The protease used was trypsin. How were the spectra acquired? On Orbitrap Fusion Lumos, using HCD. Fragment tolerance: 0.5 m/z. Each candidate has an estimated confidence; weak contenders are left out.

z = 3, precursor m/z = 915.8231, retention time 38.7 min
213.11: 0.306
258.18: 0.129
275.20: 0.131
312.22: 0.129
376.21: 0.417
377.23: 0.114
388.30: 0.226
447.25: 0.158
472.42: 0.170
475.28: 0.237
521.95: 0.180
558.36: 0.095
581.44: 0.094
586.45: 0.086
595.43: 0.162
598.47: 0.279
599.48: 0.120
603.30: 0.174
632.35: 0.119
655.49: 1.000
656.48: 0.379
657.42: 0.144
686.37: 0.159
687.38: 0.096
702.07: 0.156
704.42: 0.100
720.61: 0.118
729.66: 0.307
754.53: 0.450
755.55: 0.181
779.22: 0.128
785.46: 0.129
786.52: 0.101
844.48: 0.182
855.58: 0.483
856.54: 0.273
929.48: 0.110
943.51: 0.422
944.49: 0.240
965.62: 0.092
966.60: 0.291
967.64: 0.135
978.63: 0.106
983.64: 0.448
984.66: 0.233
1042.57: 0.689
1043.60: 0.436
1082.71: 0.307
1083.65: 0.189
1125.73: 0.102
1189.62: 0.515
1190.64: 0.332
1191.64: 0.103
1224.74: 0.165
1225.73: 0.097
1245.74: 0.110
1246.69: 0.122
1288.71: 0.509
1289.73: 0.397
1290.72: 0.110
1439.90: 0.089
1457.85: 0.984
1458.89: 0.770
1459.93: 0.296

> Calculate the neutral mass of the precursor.
Neutral mass = 3 × (m/z − 1.00728) = 2744.447 Da.

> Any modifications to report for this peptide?
Yes. To be listed: oxidation on M4.

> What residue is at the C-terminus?
K = lysine.

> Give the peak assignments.
- 275.20: y2
- 388.30: y3
- 598.47: y5
- 655.49: y6
- 754.53: y7
- 855.58: y8
- 983.64: y9
- 1082.71: y10
- 1245.74: y11
- 1457.85: y13
- 729.66: y13++
- 779.22: y14++
- 632.35: b5
- 844.48: b7
- 943.51: b8
- 472.42: b8++
- 1042.57: b9
- 521.95: b9++
- 1189.62: b10
- 595.43: b10++
- 1288.71: b11
- 258.18: y2-NH3
- 581.44: y5-NH3
- 965.62: y9-H2O
- 966.60: y9-NH3
- 720.61: y13-H2O++
- 599.48: y5 13C
- 656.48: y6 13C
- 755.55: y7 13C
- 856.54: y8 13C
- 944.49: b8 13C
- 967.64: y9-NH3 13C
- 984.66: y9 13C
- 1043.60: b9 13C
- 1083.65: y10 13C
- 1190.64: b10 13C
- 1289.73: b11 13C
- 1458.89: y13 13C

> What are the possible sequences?
IKEM(+15.99)NPDVVFVPDYVQTVGPILQK (very high, 99%)

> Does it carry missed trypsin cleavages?
Missed cleavages: 1; C-terminal to K2.

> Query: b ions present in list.
b5, b7, b8, b9, b10 and b11.